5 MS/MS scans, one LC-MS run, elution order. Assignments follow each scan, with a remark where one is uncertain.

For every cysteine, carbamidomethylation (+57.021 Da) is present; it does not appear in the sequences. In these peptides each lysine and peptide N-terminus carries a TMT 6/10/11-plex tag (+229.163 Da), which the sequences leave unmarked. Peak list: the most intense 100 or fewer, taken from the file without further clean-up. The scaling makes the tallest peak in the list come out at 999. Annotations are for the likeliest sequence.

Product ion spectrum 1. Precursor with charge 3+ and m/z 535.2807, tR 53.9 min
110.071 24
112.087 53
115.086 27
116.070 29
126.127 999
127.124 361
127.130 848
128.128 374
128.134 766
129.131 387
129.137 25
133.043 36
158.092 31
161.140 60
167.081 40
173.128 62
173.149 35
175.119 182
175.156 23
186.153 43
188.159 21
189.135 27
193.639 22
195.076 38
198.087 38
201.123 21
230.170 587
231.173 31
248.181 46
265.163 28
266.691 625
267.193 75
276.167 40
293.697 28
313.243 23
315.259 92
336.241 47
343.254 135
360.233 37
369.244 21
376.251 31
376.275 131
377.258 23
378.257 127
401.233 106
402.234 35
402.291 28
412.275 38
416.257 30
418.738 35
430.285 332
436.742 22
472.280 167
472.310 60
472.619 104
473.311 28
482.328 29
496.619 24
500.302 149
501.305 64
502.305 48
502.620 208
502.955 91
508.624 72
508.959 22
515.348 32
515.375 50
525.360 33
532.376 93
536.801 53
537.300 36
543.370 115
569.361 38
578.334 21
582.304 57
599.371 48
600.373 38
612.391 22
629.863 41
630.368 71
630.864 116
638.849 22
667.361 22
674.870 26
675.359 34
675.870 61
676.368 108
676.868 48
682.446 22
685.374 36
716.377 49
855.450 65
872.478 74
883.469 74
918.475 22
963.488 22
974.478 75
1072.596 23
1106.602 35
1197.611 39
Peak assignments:
- 175.119: y1 +R
- 532.376: y2 +K
- 266.691: y2^2
- 343.254: b1 +I
- 430.285: b2 +S
- 543.370: b3 +I
- 158.092: y1-NH3
- 515.348: y2-NH3
- 963.488: y6-H3PO4
- 582.304: y8-H3PO4^2
- 412.275: b2-H2O
- 525.360: b3-H2O
- 974.478: b7-H3PO4
- 315.259: a1
- 402.291: a2
- 515.375: a3
- 502.620: prec-H3PO4^3
- 112.087: immonium R-NH3
- 133.043: immonium C(cam)
- 230.170: cleaved tag
- 126.127: tag reporter
- 127.124: tag reporter
- 127.130: tag reporter
- 128.128: tag reporter
- 128.134: tag reporter
- 129.131: tag reporter
- 129.137: tag reporter
- 231.173: cleaved tag iso1
- 267.193: y2^2 iso1
- 502.955: prec-H3PO4^3 iso1
Likeliest peptide: ISICS[Phospho]SDKR
Certainty: leaning
Close rivals: ISICSS[Phospho]DKR (doubtful)
Localization is not certain.
Protein: Histone deacetylase 1 (HDAC1, Q13547)

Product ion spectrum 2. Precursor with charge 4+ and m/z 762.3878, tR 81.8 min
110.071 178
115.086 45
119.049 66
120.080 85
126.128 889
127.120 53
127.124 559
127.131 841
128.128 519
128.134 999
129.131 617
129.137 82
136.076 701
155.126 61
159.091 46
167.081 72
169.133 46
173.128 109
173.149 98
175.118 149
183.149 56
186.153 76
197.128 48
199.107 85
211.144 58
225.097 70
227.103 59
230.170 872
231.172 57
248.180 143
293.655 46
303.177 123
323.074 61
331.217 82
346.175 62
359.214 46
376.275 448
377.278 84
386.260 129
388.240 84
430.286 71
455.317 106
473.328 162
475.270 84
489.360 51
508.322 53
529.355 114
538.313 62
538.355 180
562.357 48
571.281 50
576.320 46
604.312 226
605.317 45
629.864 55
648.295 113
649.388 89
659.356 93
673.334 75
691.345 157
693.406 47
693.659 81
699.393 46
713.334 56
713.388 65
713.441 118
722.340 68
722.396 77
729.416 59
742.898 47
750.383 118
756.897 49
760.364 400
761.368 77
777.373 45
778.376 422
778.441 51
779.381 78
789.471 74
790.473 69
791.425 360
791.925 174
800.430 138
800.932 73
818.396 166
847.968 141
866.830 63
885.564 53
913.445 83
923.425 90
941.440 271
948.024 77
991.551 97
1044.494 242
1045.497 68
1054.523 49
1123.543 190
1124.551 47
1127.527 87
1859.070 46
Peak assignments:
- 175.118: y1 +R
- 303.177: y2 +Q
- 648.295: y5 +SEE
- 818.396: y7 +GI
- 1044.494: y9 +PE
- 388.240: b2 +AS
- 475.270: b3 +S
- 604.312: b4 +E
- 691.345: b5 +S
- 778.376: b6 +S
- 941.440: b7 +Y
- 1054.523: b8 +L
- 1127.527: y10-H3PO4
- 742.898: y11-H3PO4^2
- 791.425: y12-H3PO4^2
- 847.968: y13-H3PO4^2
- 948.024: y15-H3PO4^2
- 673.334: b5-H2O
- 760.364: b6-H2O
- 923.425: b7-H2O
- 1123.543: b9-H2O
- 576.320: a4
- 750.383: a6
- 913.445: a7
- 183.149: internal LP-CO
- 199.107: internal PE-CO
- 211.144: internal LP
- 227.103: internal PE
- 455.317: internal PK
- 136.076: immonium Y
- 230.170: cleaved tag
- 126.128: tag reporter
- 127.120: tag reporter
- 127.124: tag reporter
- 127.131: tag reporter
- 128.128: tag reporter
- 128.134: tag reporter
- 129.131: tag reporter
- 129.137: tag reporter
- 231.172: cleaved tag iso1
- 605.317: b4 iso1
- 761.368: b6-H2O iso1
- 779.381: b6 iso1
- 791.925: y12-H3PO4^2 iso1
- 1045.497: y9 iso1
- 1124.551: b9-H2O iso1
Likeliest peptide: ASSESSYLSILPKT[Phospho]PEGISEEQR
Certainty: confident
Calculated mass: 3045.5313 Da
Share of listed intensity explained: 71%
Protein: Pleckstrin homology-like domain family B member 2 (PHLDB2, Q86SQ0)
Order not fixed by the main ion series: A1-S2, S9-T14, P15-E16, G17-I18, S19-E21

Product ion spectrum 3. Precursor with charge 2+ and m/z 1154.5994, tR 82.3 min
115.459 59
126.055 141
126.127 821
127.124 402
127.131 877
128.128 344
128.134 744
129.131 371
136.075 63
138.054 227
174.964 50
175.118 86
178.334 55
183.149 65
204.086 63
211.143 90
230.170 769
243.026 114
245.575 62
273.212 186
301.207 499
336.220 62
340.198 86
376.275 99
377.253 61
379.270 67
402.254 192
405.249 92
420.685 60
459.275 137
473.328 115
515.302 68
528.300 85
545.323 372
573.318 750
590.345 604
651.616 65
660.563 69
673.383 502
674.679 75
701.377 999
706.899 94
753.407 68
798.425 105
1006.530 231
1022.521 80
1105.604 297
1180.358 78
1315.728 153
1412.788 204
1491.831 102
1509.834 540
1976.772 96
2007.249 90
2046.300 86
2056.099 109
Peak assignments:
- 175.118: y1 +R
- 301.207: b1 +A
- 402.254: b2 +T
- 459.275: b3 +G
- 573.318: b4 +N
- 701.377: b5 +Q
- 798.425: b6 +P
- 1006.530: y9-H3PO4
- 1315.728: y12-H3PO4
- 1412.788: y13-H3PO4
- 706.899: y13-H3PO4^2
- 1509.834: y14-H3PO4
- 273.212: a1
- 545.323: a4
- 673.383: a5
- 183.149: internal PL-CO
- 211.143: internal PL
- 405.249: internal PPPL
- 136.075: immonium Y
- 230.170: cleaved tag
- 126.127: tag reporter
- 127.124: tag reporter
- 127.131: tag reporter
- 128.128: tag reporter
- 128.134: tag reporter
- 129.131: tag reporter
Likeliest peptide: ATGNQPPPLVGTYNTLLS[Phospho]R
Certainty: doubtful
Close rivals: ATGNQPPPLVGT[Phospho]YNTLLSR (doubtful); ATGNQPPPLVGTYNT[Phospho]LLSR (doubtful)
Localization is not certain.
Protein: Discoidin, CUB and LCCL domain-containing protein 2 (DCBLD2, Q96PD2)

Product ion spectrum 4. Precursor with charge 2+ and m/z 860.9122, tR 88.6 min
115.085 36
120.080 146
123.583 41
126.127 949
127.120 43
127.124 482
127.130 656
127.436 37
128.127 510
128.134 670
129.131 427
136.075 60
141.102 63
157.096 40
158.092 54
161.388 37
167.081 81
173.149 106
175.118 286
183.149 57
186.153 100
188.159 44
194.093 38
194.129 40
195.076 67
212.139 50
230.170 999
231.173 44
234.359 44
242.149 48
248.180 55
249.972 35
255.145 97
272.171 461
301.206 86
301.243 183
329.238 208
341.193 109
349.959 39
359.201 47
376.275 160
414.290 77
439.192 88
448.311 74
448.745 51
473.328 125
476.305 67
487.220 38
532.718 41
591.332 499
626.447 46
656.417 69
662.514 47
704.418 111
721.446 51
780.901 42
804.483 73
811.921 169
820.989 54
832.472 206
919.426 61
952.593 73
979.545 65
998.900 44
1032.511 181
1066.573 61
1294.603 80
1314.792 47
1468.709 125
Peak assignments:
- 175.118: y1 +R
- 272.171: y2 +P
- 329.238: b1 +V
- 476.305: b2 +F
- 591.332: b3 +D
- 704.418: b4 +L
- 832.472: b5 +Q
- 979.545: b6 +F
- 1066.573: b7 +S
- 158.092: y1-NH3
- 255.145: y2-NH3
- 341.193: y3-H3PO4
- 919.426: y8-H3PO4
- 1032.511: y9-H3PO4
- 1294.603: y11-H3PO4
- 301.243: a1
- 448.311: a2
- 804.483: a5
- 811.921: prec-H3PO4^2
- 242.149: internal LQ
- 120.080: immonium F
- 230.170: cleaved tag
- 126.127: tag reporter
- 127.120: tag reporter
- 127.124: tag reporter
- 127.130: tag reporter
- 128.127: tag reporter
- 128.134: tag reporter
- 129.131: tag reporter
- 231.173: cleaved tag iso1
Likeliest peptide: VFDLQFSTDS[Phospho]PR
Certainty: leaning
Close rivals: VFDLQFST[Phospho]DSPR (doubtful)
Localization is not certain.
Protein: Condensin complex subunit 2 (NCAPH, Q15003)

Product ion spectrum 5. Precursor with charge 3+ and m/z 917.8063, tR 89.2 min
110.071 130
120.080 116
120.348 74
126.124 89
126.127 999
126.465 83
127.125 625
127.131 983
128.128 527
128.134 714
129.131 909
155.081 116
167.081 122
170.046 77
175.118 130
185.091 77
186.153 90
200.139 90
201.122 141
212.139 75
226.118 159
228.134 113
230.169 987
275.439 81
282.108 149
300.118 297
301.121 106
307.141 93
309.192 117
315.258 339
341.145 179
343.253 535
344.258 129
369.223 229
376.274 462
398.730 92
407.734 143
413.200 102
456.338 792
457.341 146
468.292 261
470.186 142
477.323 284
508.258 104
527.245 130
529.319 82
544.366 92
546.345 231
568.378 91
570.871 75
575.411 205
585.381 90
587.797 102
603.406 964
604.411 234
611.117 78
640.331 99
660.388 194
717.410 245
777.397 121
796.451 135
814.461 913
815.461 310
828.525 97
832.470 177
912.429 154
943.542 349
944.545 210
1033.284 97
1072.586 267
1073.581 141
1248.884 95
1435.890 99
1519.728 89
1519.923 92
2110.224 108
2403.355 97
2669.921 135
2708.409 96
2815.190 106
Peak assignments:
- 376.274: y1 +K
- 477.323: y2 +T
- 912.429: y6
- 343.253: b1 +I
- 456.338: b2 +I
- 603.406: b3 +F
- 828.525: b5 +PQ
- 943.542: b6 +D
- 1072.586: b7 +E
- 546.345: y3-H3PO4
- 660.388: y4-H3PO4
- 717.410: y5-H3PO4
- 814.461: y6-H3PO4
- 407.734: y6-H3PO4^2
- 315.258: a1
- 575.411: a3
- 155.081: internal PG
- 167.081: internal PS-H2O
- 185.091: internal PS
- 200.139: internal LN-CO
- 226.118: internal PQ
- 228.134: internal LN
- 282.108: internal PSD-H2O
- 300.118: internal PSD
- 341.145: internal PQD
- 413.200: internal PSDL
- 470.186: internal PQDE
- 527.245: internal PSDLN
- 640.331: internal PSDLNL
- 120.080: immonium F
- 230.169: cleaved tag
- 126.124: tag reporter
- 126.127: tag reporter
- 127.125: tag reporter
- 127.131: tag reporter
- 128.128: tag reporter
- 128.134: tag reporter
- 129.131: tag reporter
- 301.121: internal PSD iso1
- 344.258: b1 iso1
- 457.341: b2 iso1
- 604.411: b3 iso1
- 815.461: y6-H3PO4 iso1
- 944.545: b6 iso1
- 1073.581: b7 iso1
Likeliest peptide: IIFPQDEPSDLNLQPGNS[Phospho]TK
Certainty: confident
Calculated mass: 2750.3934 Da
Share of listed intensity explained: 80%
Protein: Transient receptor potential cation channel subfamily M member 7 (TRPM7, Q96QT4)
Order not fixed by the main ion series: P4-Q5, P8-Q14, P15-S18

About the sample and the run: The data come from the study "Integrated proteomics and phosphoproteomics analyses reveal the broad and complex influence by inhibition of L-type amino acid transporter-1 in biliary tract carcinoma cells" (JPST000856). The sample was taken from Homo sapiens. Proteins were proteolysed with trypsin. Instrument = Q Exactive.